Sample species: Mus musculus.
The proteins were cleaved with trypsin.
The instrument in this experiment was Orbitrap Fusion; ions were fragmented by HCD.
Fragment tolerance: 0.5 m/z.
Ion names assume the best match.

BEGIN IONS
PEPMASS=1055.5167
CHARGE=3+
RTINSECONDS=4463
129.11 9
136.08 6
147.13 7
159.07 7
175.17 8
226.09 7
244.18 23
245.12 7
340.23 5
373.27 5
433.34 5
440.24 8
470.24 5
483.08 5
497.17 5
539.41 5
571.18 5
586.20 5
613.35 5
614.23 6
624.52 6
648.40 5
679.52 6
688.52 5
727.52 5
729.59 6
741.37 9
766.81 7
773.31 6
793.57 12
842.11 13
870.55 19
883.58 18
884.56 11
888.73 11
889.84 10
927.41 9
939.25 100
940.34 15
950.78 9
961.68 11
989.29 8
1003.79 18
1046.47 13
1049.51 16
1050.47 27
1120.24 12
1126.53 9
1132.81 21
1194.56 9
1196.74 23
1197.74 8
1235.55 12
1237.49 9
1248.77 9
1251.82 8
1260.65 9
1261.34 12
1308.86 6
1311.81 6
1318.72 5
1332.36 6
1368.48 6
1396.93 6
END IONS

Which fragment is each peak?
175.17 (y1); 340.23 (y5++); 433.34 (y7++); 539.41 (y9++); 624.52 (y11++); 688.52 (y12++); 793.57 (y14++); 842.11 (y15++); 939.25 (y17++); 1003.79 (y18++); 1132.81 (y20++); 1196.74 (y22++); 1260.65 (y23++); 1396.93 (y27++); 373.27 (b6); 244.18 (b8++); 773.31 (b11); 1251.82 (y23-H2O++); 950.78 (y28+++ or b22-H2O++); 1049.51 (p-H2O+++)

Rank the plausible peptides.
{"GGGGSGGGGTQGAEEEPPPPLQAVLVADSFNRR": 0.99}